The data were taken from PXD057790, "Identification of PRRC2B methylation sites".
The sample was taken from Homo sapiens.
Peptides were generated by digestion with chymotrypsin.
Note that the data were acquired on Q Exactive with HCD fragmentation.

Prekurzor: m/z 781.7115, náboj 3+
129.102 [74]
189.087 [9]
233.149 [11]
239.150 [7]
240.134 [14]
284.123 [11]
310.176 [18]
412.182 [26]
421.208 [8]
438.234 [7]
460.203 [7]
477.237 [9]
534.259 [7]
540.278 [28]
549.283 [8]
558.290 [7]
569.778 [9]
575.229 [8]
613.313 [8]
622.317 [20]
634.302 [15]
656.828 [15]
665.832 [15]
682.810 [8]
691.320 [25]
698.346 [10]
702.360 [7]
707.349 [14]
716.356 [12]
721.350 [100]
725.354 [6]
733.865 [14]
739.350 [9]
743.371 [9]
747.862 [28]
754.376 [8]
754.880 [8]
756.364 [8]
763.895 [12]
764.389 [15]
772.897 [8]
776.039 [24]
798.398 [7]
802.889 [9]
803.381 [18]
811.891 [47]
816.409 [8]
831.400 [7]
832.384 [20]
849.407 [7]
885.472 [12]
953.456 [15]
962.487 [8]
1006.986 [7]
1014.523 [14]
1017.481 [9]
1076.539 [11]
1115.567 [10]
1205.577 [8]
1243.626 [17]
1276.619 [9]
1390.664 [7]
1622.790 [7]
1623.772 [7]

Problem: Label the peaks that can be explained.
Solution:
- y2 +KY, 310.176
- y3 +Q, 438.234
- y6 +PGE, 721.350
- y7 +Q, 849.407
- y8 +I, 962.487
- y9 +N, 1076.539
- y10 +E, 1205.577
- y11 +A, 1276.619
- y12 +N, 1390.664
- y17^2+, 1006.986
- y19^3+ +SK, 743.371
- b4, 460.203
- b5 +D, 575.229
- b7 +KI, 816.409
- b8^2+ +H, 477.237
- b9^2+ +N, 534.259
- b10^2+ +A, 569.778
- b11^2+ +E, 634.302
- b12^2+ +N, 691.320
- b13^2+ +I, 747.862
- b14^2+ +Q, 811.891
- b18^2+, 1017.481
- y3-NH3, 421.208
- y7-H2O, 831.400
- y7-NH3, 832.384
- y14-NH3, 1623.772
- b7-H2O, 798.398
- b12-NH3^2+, 682.810
- b13-NH3^2+, 739.350
- b14-H2O^2+, 802.889
- b14-NH3^2+, 803.381
- parent-NH3^3+, 776.039
- internal-PGE, 284.123
- internal-QPGE, 412.182
- internal-PGEQK, 540.278

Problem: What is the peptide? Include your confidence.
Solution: DSKEDKIHNAENIQPGEQKY, probability 99%